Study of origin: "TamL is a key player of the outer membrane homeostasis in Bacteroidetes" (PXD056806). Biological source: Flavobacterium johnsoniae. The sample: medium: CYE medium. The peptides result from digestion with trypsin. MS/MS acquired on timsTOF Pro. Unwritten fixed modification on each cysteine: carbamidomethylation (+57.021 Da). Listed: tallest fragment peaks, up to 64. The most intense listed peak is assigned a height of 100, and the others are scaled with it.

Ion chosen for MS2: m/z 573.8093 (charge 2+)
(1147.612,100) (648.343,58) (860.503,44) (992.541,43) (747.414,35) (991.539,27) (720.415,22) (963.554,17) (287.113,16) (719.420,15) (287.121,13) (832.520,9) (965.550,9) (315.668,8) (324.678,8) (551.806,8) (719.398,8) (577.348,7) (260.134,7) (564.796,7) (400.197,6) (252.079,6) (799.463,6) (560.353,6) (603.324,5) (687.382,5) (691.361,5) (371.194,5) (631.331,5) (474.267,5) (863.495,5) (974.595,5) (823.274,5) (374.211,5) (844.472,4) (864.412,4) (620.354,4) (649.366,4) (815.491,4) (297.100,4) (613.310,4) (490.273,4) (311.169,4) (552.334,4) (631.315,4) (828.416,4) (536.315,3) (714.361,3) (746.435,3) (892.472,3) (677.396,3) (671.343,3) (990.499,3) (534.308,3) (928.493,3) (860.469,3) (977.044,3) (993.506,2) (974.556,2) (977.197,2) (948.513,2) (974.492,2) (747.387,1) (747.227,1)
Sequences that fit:
1. RYLTNVLMH (50%)
2. RYLTNVIMH (50%)
Mass alone cannot separate the I and L versions.
Measured neutral mass: 1145.604 Da
Explained peaks (best match): 287.121 [y(2)]; 315.668 [b(5)-H2O++]; 324.678 [b(5)++]; 374.211 [b(6)++]; 400.197 [y(3)]; 534.308 [b(4)]; 564.796 [p-H2O++]; 613.310 [y(5)]; 620.354 [a(5)]; 631.315 [b(5)-NH3]; 648.343 [b(5)]; 714.361 [y(6)]; 719.420 [a(6)]; 747.414 [b(6)]; 860.503 [b(7)]; 990.499 [y(8)]; 991.539 [b(8)]